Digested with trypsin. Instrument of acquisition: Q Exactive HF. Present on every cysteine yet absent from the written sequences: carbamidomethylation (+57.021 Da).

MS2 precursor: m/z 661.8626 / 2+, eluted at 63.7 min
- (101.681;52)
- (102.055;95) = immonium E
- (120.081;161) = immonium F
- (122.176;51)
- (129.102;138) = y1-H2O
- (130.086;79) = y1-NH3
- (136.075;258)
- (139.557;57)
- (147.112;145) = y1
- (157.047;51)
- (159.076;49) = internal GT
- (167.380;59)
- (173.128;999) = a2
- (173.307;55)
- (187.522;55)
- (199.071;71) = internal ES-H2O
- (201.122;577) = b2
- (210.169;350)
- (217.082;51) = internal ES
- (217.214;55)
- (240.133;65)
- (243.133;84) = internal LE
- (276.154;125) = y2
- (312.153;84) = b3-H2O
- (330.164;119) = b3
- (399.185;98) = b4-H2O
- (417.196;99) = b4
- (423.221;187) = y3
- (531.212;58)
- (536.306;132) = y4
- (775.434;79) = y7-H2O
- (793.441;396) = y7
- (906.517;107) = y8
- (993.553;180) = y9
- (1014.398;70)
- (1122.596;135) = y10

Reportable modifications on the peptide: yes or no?
None to report.

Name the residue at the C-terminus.
Lysine, written K.

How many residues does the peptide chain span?
12 residues.

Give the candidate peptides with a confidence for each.
SLESIGTVLFEK 99%

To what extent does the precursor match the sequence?
With a calculated m/z of 661.8637, the error comes to -1.7 ppm.

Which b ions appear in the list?
b2, b3 and b4.

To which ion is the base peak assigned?
m/z 173.128 is a2: the first 2 residues (SL), charge 1+, minus CO.